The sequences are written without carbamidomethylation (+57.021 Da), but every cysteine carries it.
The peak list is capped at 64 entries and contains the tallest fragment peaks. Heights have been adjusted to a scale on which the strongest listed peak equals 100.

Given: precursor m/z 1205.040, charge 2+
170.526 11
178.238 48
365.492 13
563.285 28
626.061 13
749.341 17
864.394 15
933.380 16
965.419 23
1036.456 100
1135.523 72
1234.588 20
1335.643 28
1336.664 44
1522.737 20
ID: LESEQDDAWTVVATDADWETK
How sure: 0.90
Lower-ranked matches: nothing close
Chemical formula: C104H153N25O41 | Calculated monoisotopic mass: 2408.0656 Da | Intensity explained: 61% | Backbone bonds with an ion: 7 of 20 | Observed mass: 2408.065 Da | Residues the ladder does not order: L1-W9, T14-D15, A16-D17, W18-K21
Annotation:
| m/z | ion |
|---|---|
| 563.285 | y4 |
| 749.341 | y6 |
| 965.419 | y8 |
| 1036.456 | y9 |
| 1135.523 | y10 |
| 1234.588 | y11 |
| 1335.643 | y12 |

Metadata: Organisms in this study: Spodoptera frugiperda and Trichoplusia ni. Sample details: strain: High Five; material: cells; extract: tryptic peptides, high pH reversed-phase prefractionated; method: MaxQuant Andromeda peak list, HCD FTMS. Proteins were subjected to digestion with trypsin. Processing: isotope clusters collapsed and converted to charge 1; other peaks left as measured.